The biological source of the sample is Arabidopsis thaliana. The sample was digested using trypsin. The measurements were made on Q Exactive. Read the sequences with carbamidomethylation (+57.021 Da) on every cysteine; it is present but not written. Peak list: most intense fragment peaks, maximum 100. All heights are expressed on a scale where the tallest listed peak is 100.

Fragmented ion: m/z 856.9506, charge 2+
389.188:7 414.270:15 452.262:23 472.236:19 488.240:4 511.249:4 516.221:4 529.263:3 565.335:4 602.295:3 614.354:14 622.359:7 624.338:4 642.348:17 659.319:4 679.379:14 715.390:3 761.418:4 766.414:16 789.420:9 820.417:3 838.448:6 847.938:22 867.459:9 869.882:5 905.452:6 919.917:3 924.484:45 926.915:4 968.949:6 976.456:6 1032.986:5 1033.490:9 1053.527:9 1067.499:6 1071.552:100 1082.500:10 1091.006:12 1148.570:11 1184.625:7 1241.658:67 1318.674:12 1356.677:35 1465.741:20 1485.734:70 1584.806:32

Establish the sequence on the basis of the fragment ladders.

For the precursor at m/z 856.9506 in charge state 2+, the neutral mass is 1711.887 Da.

y ladder (C-terminus first), start = water + proton (19.018):
y 565.335: +546.317 = residues left unassigned
y 622.359: +57.024 = G
y 679.379: +57.020 = G
y 766.414: +87.035 = S
y 867.459: +101.045 = T
y 924.484: +57.025 = G
y 1071.552: +147.068 = F
y 1184.625: +113.073 = L/I
y 1241.658: +57.033 = G
y 1356.677: +115.019 = D
y 1485.734: +129.057 = E
y 1584.806: +99.072 = V
From the final y ion to the full peptide (MH+): 128.09 = K

The b ladder begins at 1.007 (a proton) and is read from the N-terminus:
b 472.236: +471.229 = residues left unassigned
b 529.263: +57.027 = G
b 642.348: +113.085 = L/I
b 789.420: +147.072 = F
b 1148.570: +359.150 = residues left unassigned
b 1318.674: +170.104 = tentatively A + V, or G + L/I, order unknown
b 1465.741: +147.067 = F
Step from the final b ion to the whole peptide (MH+ - H2O): 229.14 = tentatively K + T, order unknown

Together the steps give KVEDGLFGTSGG<gap 170.104>F<gap 229.14>, with each open stretch written as its mass. Leu and Ile weigh the same, so both are written L.

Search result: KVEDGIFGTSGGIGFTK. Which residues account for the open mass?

170.104 Da is IG, whose residues add up to 170.106.
229.14 Da is TK, whose residues add up to 229.143.
Its calculated mass is 1711.878 Da, and the precursor gives 1711.887.

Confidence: high, 99%
Fragment assignments: 472.236 is b4+, 511.249 is b5-H2O+, 529.263 is b5+, 565.335 is y5+, 614.354 is a6+, 622.359 is y6+, 624.338 is b6-H2O+, 642.348 is b6+, 679.379 is y7+, 761.418 is a7+, 766.414 is y8+, 789.420 is b7+, 847.938 is prec-H2O++, 867.459 is y9+, 924.484 is y10+, 1053.527 is y11-H2O+, 1071.552 is y11+, 1148.570 is b12+, 1184.625 is y12+, 1241.658 is y13+, 1318.674 is b14+, 1356.677 is y14+, 1465.741 is b15+, 1485.734 is y15+, 1584.806 is y16+